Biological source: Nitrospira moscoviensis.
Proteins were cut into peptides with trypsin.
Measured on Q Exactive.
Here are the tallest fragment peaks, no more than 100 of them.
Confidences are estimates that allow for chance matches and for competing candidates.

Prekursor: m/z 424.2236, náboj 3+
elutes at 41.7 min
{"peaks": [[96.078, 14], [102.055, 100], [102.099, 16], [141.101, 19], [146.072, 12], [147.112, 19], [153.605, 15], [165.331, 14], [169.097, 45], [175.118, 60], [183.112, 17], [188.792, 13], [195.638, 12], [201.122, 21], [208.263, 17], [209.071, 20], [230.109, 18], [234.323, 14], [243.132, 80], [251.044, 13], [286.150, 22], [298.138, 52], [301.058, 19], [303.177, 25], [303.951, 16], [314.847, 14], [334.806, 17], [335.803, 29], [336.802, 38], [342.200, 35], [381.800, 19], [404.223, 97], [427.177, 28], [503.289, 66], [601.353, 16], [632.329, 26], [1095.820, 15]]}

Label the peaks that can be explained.
* 175.118 = y1
* 303.177 = y2
* 404.223 = y3
* 503.289 = y4
* 632.329 = y5
* 243.132 = b2
* 342.200 = b3
* 286.150 = y2-NH3
* 298.138 = int PAE
* 427.177 = int PAEE
* 102.055 = imm. E

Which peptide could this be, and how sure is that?
- IEVPAEEVTQR (very high)